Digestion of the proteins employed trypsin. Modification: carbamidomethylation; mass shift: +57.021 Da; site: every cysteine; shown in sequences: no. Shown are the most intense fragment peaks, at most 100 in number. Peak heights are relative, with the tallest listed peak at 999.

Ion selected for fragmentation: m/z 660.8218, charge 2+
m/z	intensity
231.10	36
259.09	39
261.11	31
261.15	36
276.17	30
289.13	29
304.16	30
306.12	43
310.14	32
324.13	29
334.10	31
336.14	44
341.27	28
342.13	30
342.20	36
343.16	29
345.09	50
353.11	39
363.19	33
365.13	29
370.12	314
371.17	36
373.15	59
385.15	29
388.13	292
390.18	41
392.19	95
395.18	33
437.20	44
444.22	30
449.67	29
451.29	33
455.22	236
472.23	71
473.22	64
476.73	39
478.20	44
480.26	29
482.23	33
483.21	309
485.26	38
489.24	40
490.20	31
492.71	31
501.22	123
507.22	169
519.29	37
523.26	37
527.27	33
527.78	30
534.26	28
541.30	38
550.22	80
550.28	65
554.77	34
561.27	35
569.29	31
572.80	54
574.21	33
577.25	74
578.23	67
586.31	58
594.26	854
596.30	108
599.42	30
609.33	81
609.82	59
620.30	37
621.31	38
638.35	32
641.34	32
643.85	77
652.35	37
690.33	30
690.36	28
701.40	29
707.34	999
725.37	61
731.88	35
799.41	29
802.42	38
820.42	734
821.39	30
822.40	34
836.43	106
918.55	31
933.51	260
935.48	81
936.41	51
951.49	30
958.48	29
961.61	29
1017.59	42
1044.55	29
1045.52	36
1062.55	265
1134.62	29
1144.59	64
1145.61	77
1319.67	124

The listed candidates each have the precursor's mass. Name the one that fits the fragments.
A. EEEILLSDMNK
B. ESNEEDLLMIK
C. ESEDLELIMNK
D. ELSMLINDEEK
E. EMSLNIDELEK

Best fit: A
The matched b and y ions number 10 for A, 1 for B, 2 for C, 1 for D and 1 for E.

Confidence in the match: almost certain
Ion assignments:
| m/z | ion |
|---|---|
| 392.19 | y3+ |
| 507.22 | y4+ |
| 594.26 | y5+ |
| 707.34 | y6+ |
| 820.42 | y7+ |
| 933.51 | y8+ |
| 1062.55 | y9+ |
| 596.30 | y10++ |
| 388.13 | b3+ |
| 501.22 | b4+ |
| 490.20 | y4-NH3+ |
| 802.42 | y7-H2O+ |
| 1044.55 | y9-H2O+ |
| 1045.52 | y9-NH3+ |
| 523.26 | y9-NH3++ |
| 370.12 | b3-H2O+ |
| 483.21 | b4-H2O+ |
| 231.10 | a2+ |
| 485.26 | internal EEIL |